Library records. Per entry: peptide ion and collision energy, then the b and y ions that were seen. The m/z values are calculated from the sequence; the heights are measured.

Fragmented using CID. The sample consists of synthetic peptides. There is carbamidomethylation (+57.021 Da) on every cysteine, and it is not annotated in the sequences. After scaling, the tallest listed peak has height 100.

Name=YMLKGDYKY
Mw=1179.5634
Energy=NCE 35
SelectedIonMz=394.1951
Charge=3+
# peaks
182.081: I = 4 "y1"
237.123: I = 1 "y3^2+"
295.111: I = 12 "b2"
297.159: I = 1 "b5^2+"
310.176: I = 1 "y2"
323.148: I = 1 "y5^2+"
354.673: I = 1 "b6^2+"
387.195: I = 2 "y6^2+"
408.195: I = 1 "b3"
436.205: I = 1 "b7^2+"
443.737: I = 100 "y7^2+"
473.239: I = 5 "y3"
509.257: I = 35 "y8^2+"
536.290: I = 1 "b4"
588.266: I = 6 "y4"
593.312: I = 1 "b5"
645.288: I = 4 "y5"
708.339: I = 1 "b6"
773.383: I = 1 "y6"
871.402: I = 1 "b7"
886.467: I = 1 "y7"
END

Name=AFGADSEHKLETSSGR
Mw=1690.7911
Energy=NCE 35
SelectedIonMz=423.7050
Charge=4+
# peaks
160.090: I = 1 "y3^2+"
175.119: I = 1 "y1"
203.606: I = 1 "y4^2+"
219.113: I = 43 "b2"
232.140: I = 1 "y2"
254.130: I = 1 "y5^2+"
276.134: I = 2 "b3"
293.163: I = 1 "y8^3+"
315.147: I = 1 "b9^3+"
318.651: I = 1 "y6^2+"
319.172: I = 2 "y3"
338.849: I = 2 "y9^3+"
347.171: I = 1 "b4"
352.842: I = 1 "b10^3+"
381.863: I = 1 "y10^3+"
395.856: I = 1 "b11^3+"
406.204: I = 25 "y4"
410.874: I = 13 "y11^3+"
439.241: I = 1 "y8^2+"
449.216: I = 7 "y12^3+"
458.549: I = 1 "b13^3+"
462.198: I = 1 "b5"
472.217: I = 1 "b9^2+"
472.895: I = 12 "y13^3+"
507.252: I = 4 "y5"
507.770: I = 5 "y9^2+"
528.759: I = 1 "b10^2+"
540.925: I = 100 "y15^3+"
549.230: I = 1 "b6"
572.291: I = 2 "y10^2+"
593.280: I = 1 "b11^2+"
615.807: I = 3 "y11^2+"
636.295: I = 2 "y6"
643.804: I = 1 "b12^2+"
673.321: I = 5 "y12^2+"
678.273: I = 1 "b7"
687.320: I = 1 "b13^2+"
708.839: I = 1 "y13^2+"
737.350: I = 1 "y14^2+"
749.379: I = 1 "y7"
759.347: I = 1 "b15^2+"
815.332: I = 1 "b8"
1014.533: I = 1 "y9"
END

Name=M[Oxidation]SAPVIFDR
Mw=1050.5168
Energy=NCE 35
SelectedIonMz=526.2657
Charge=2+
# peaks
175.119: I = 2 "y1"
235.075: I = 29 "b2"
290.146: I = 4 "y2"
306.112: I = 26 "b3"
325.187: I = 1 "y5^2+"
373.713: I = 5 "y6^2+"
403.165: I = 1 "b4"
409.232: I = 3 "y7^2+"
437.214: I = 14 "y3"
502.233: I = 4 "b5"
550.298: I = 10 "y4"
615.317: I = 5 "b6"
649.367: I = 2 "y5"
746.420: I = 100 "y6"
762.385: I = 2 "b7"
817.457: I = 12 "y7"
877.412: I = 1 "b8"
904.489: I = 3 "y8"
END

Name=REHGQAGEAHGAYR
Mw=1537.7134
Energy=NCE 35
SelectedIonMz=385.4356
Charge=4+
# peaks
143.579: I = 1 "b2^2+"
175.119: I = 2 "y1"
203.435: I = 2 "b5^3+"
212.109: I = 15 "b3^2+"
227.114: I = 1 "b6^3+"
233.624: I = 1 "y4^2+"
240.619: I = 5 "b4^2+"
246.121: I = 2 "b7^3+"
268.465: I = 1 "y7^3+"
286.151: I = 5 "b2"
287.472: I = 2 "y8^3+"
289.135: I = 3 "b8^3+"
302.154: I = 13 "y5^2+"
304.649: I = 27 "b5^2+"
312.814: I = 4 "b9^3+"
337.672: I = 50 "y6^2+"
340.167: I = 13 "b6^2+"
353.837: I = 4 "y10^3+"
358.501: I = 27 "b10^3+"
368.678: I = 12 "b7^2+"
372.844: I = 4 "y11^3+"
377.508: I = 14 "b11^3+"
401.187: I = 2 "b12^3+"
402.193: I = 2 "y7^2+"
409.219: I = 6 "y3"
423.210: I = 33 "b3"
430.704: I = 20 "y8^2+"
433.199: I = 38 "b8^2+"
455.541: I = 1 "b13^3+"
461.545: I = 2 "y13^3+"
466.223: I = 100 "y9^2+"
466.241: I = 100 "y4"
468.718: I = 14 "b9^2+"
480.231: I = 10 "b4"
530.252: I = 2 "y10^2+"
537.247: I = 1 "b10^2+"
558.763: I = 9 "y11^2+"
601.276: I = 1 "b12^2+"
603.300: I = 3 "y5"
608.290: I = 5 "b5"
627.292: I = 1 "y12^2+"
674.337: I = 2 "y6"
679.327: I = 2 "b6"
691.813: I = 1 "y13^2+"
736.349: I = 1 "b7"
803.379: I = 1 "y7"
860.401: I = 1 "y8"
865.391: I = 1 "b8"
931.438: I = 1 "y9"
END

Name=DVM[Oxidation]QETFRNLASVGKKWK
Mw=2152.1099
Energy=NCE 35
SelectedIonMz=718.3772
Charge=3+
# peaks
215.103: I = 2 "b2"
231.147: I = 1 "y3^2+"
295.195: I = 1 "y4^2+"
333.192: I = 12 "y2"
362.138: I = 10 "b3"
373.240: I = 4 "y6^2+"
416.756: I = 12 "y7^2+"
452.274: I = 8 "y8^2+"
461.287: I = 13 "y3"
490.197: I = 10 "b4"
508.816: I = 7 "y9^2+"
512.232: I = 14 "b8^2+"
569.253: I = 34 "b9^2+"
589.382: I = 20 "y4"
619.239: I = 17 "b5"
625.795: I = 68 "b10^2+"
643.888: I = 29 "y11^2+"
646.404: I = 54 "y5"
661.314: I = 62 "b11^2+"
704.830: I = 38 "b12^2+"
720.287: I = 1 "b6"
745.472: I = 28 "y6"
754.364: I = 7 "b13^2+"
767.946: I = 44 "y13^2+"
782.875: I = 10 "b14^2+"
832.468: I = 100 "y14^2+"
832.504: I = 100 "y7"
846.922: I = 13 "b15^2+"
867.355: I = 8 "b7"
896.497: I = 59 "y15^2+"
903.541: I = 59 "y8"
910.970: I = 57 "b16^2+"
970.015: I = 58 "y16^2+"
1004.009: I = 63 "b17^2+"
1016.625: I = 10 "y9"
1019.549: I = 4 "y17^2+"
1023.456: I = 10 "b8"
1130.668: I = 5 "y10"
1137.499: I = 13 "b9"
1250.583: I = 8 "b10"
1321.620: I = 9 "b11"
1408.653: I = 2 "b12"
1507.721: I = 3 "b13"
1564.742: I = 1 "b14"
1692.837: I = 1 "b15"
1791.986: I = 1 "y15"
END

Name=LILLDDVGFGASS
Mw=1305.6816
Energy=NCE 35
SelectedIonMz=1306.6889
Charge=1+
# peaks
453.344: I = 1 "b4"
468.209: I = 4 "y5"
525.230: I = 19 "y6"
568.370: I = 4 "b5"
624.299: I = 34 "y7"
683.397: I = 8 "b6"
739.326: I = 38 "y8"
782.466: I = 52 "b7"
839.487: I = 15 "b8"
854.353: I = 56 "y9"
967.437: I = 69 "y10"
986.556: I = 75 "b9"
1043.577: I = 25 "b10"
1080.521: I = 100 "y11"
1114.614: I = 89 "b11"
1193.605: I = 10 "y12"
1201.646: I = 97 "b12"
END

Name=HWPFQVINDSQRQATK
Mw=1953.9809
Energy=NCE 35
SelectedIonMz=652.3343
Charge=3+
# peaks
211.103: I = 1 "b3^2+"
224.132: I = 1 "y4^2+"
248.160: I = 1 "y2"
302.182: I = 1 "y5^2+"
319.198: I = 1 "y3"
324.146: I = 14 "b2"
348.666: I = 1 "b5^2+"
366.212: I = 1 "y6^2+"
398.200: I = 1 "b6^2+"
409.728: I = 2 "y7^2+"
421.198: I = 1 "b3"
447.256: I = 1 "y4"
467.241: I = 1 "y8^2+"
511.764: I = 1 "b8^2+"
524.263: I = 2 "y9^2+"
568.267: I = 1 "b4"
569.277: I = 1 "b9^2+"
580.805: I = 1 "y10^2+"
603.357: I = 1 "y5"
630.339: I = 3 "y11^2+"
694.368: I = 1 "y12^2+"
696.325: I = 1 "b5"
731.416: I = 1 "y6"
754.873: I = 1 "b12^2+"
767.902: I = 2 "y13^2+"
795.394: I = 1 "b6"
816.429: I = 100 "y14^2+"
818.448: I = 3 "y7"
854.421: I = 2 "b14^2+"
904.945: I = 1 "b15^2+"
908.478: I = 1 "b7"
909.468: I = 22 "y15^2+"
933.475: I = 1 "y8"
1022.521: I = 1 "b8"
1047.518: I = 2 "y9"
1137.548: I = 1 "b9"
1160.602: I = 1 "y10"
1224.580: I = 1 "b10"
1259.670: I = 1 "y11"
1352.638: I = 1 "b11"
1387.729: I = 1 "y12"
1534.797: I = 1 "y13"
END

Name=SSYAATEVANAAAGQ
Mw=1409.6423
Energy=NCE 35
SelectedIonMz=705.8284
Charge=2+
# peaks
204.098: I = 2 "y2"
275.135: I = 10 "y3"
338.135: I = 2 "b3"
346.172: I = 7 "y4"
409.172: I = 17 "b4"
417.209: I = 10 "y5"
480.209: I = 28 "b5"
531.252: I = 23 "y6"
581.257: I = 32 "b6"
602.289: I = 100 "y7"
701.358: I = 1 "y8"
710.299: I = 8 "b7"
809.368: I = 42 "b8"
830.400: I = 17 "y9"
880.405: I = 27 "b9"
931.448: I = 25 "y10"
994.448: I = 11 "b10"
1002.485: I = 15 "y11"
1065.485: I = 16 "b11"
1073.522: I = 6 "y12"
1136.522: I = 39 "b12"
1207.559: I = 24 "b13"
1236.585: I = 1 "y13"
1264.580: I = 26 "b14"
1323.618: I = 1 "y14"
END

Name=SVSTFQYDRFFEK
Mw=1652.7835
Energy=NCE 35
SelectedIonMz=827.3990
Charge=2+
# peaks
274.140: I = 1 "b3"
276.155: I = 8 "y2"
375.187: I = 4 "b4"
421.214: I = 1 "y6^2+"
423.224: I = 8 "y3"
522.256: I = 3 "b5"
542.757: I = 1 "b9^2+"
566.775: I = 2 "y8^2+"
570.292: I = 10 "y4"
616.291: I = 1 "b10^2+"
640.309: I = 16 "y9^2+"
650.314: I = 3 "b6"
689.825: I = 1 "b11^2+"
690.833: I = 22 "y10^2+"
726.393: I = 64 "y5"
734.349: I = 100 "y11^2+"
754.346: I = 2 "b12^2+"
783.883: I = 5 "y12^2+"
813.378: I = 3 "b7"
841.420: I = 16 "y6"
928.405: I = 12 "b8"
1004.484: I = 36 "y7"
1084.506: I = 13 "b9"
1132.542: I = 27 "y8"
1231.574: I = 15 "b10"
1279.611: I = 14 "y9"
1378.643: I = 30 "b11"
1380.658: I = 12 "y10"
1467.690: I = 10 "y11"
1507.685: I = 30 "b12"
END

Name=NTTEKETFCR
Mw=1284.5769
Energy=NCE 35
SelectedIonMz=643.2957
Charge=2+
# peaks
216.098: I = 13 "b2"
317.146: I = 2 "b3"
335.150: I = 11 "y2"
352.167: I = 1 "b6^2+"
402.690: I = 1 "b7^2+"
420.705: I = 13 "y6^2+"
446.188: I = 8 "b4"
476.225: I = 6 "b8^2+"
482.218: I = 19 "y3"
485.227: I = 5 "y7^2+"
535.750: I = 87 "y8^2+"
556.240: I = 4 "b9^2+"
574.283: I = 5 "b5"
583.266: I = 70 "y4"
586.274: I = 28 "y9^2+"
703.326: I = 19 "b6"
712.308: I = 100 "y5"
804.373: I = 5 "b7"
840.403: I = 86 "y6"
951.442: I = 11 "b8"
969.446: I = 48 "y7"
1070.494: I = 42 "y8"
1111.472: I = 5 "b9"
1171.541: I = 1 "y9"
END

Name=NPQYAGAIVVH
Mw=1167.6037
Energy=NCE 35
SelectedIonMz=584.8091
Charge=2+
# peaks
212.103: I = 3 "b2"
255.145: I = 6 "y2"
269.671: I = 1 "y5^2+"
298.182: I = 1 "y6^2+"
333.700: I = 1 "y7^2+"
340.162: I = 13 "b3"
354.214: I = 18 "y3"
415.232: I = 1 "y8^2+"
467.298: I = 17 "y4"
479.261: I = 17 "y9^2+"
503.225: I = 18 "b4"
527.788: I = 100 "y10^2+"
538.335: I = 10 "y5"
574.262: I = 8 "b5"
595.356: I = 38 "y6"
631.283: I = 2 "b6"
666.393: I = 58 "y7"
702.321: I = 5 "b7"
815.405: I = 10 "b8"
829.457: I = 53 "y8"
914.473: I = 6 "b9"
957.515: I = 8 "y9"
1013.541: I = 12 "b10"
1054.568: I = 1 "y10"
END

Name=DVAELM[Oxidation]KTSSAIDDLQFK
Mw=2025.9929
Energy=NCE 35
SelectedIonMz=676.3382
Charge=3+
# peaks
215.103: I = 6 "b2"
268.166: I = 1 "y4^2+"
286.140: I = 7 "b3"
294.181: I = 14 "y2"
325.679: I = 2 "y5^2+"
383.193: I = 3 "y6^2+"
402.202: I = 6 "b7^2+"
415.182: I = 7 "b4"
422.240: I = 18 "y3"
439.735: I = 20 "y7^2+"
452.726: I = 16 "b8^2+"
475.253: I = 19 "y8^2+"
496.242: I = 5 "b9^2+"
518.769: I = 14 "y9^2+"
528.266: I = 11 "b5"
535.324: I = 15 "y4"
539.758: I = 13 "b10^2+"
562.285: I = 15 "y10^2+"
575.276: I = 40 "b11^2+"
612.809: I = 41 "y11^2+"
631.818: I = 44 "b12^2+"
650.351: I = 45 "y5"
689.332: I = 18 "b13^2+"
746.845: I = 26 "b14^2+"
750.374: I = 15 "y13^2+"
765.378: I = 100 "y6"
803.387: I = 26 "b15^2+"
803.397: I = 26 "b7"
806.916: I = 19 "y14^2+"
867.417: I = 88 "b16^2+"
871.438: I = 38 "y15^2+"
878.462: I = 75 "y7"
904.444: I = 11 "b8"
906.956: I = 40 "y16^2+"
940.951: I = 55 "b17^2+"
949.499: I = 25 "y8"
956.490: I = 6 "y17^2+"
991.477: I = 10 "b9"
1036.531: I = 17 "y9"
1078.509: I = 7 "b10"
1123.563: I = 6 "y10"
1149.546: I = 18 "b11"
1224.611: I = 3 "y11"
1262.630: I = 1 "b12"
1605.768: I = 1 "b15"
END